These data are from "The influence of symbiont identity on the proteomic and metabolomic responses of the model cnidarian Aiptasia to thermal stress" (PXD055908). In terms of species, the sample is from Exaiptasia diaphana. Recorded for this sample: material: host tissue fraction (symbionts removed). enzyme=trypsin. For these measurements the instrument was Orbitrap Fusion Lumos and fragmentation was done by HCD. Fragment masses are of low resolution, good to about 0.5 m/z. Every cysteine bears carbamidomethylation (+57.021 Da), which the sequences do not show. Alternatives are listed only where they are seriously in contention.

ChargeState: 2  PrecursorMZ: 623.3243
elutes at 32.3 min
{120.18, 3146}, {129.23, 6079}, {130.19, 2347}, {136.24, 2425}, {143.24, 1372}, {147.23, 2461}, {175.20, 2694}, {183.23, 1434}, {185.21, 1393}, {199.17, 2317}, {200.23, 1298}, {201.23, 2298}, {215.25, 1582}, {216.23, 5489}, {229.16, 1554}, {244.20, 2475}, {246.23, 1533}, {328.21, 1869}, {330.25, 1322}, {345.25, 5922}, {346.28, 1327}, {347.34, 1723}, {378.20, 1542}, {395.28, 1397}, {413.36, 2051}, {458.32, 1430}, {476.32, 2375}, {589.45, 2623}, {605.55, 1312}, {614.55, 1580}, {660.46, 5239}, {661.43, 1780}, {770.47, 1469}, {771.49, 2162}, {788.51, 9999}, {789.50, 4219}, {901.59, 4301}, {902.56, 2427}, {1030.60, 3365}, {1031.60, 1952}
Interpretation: TNEIQAIETAR, probability 0.99
Modified residues: none | Calculated mass: 1244.6361 Da | Error: -1.6 ppm | Matched intensity: 66% | Protein: UBC core domain-containing protein (A0A913XNG2) | Residues: 132-142 | Taxon: Exaiptasia diaphana | Order not shown by the fragments: T1-N2
Explained peaks:
- 175.20: y1
- 246.23: y2
- 347.34: y3
- 476.32: y4
- 589.45: y5
- 660.46: y6
- 788.51: y7
- 901.59: y8
- 1030.60: y9
- 216.23: b2
- 345.25: b3
- 458.32: b4
- 770.47: b7
- 229.16: y2-NH3
- 330.25: y3-NH3
- 771.49: y7-NH3
- 199.17: b2-NH3
- 328.21: b3-NH3
- 614.55: parent-H2O 2+
- 661.43: y6 M+1
- 789.50: y7 M+1
- 902.56: y8 M+1
- 1031.60: y9 M+1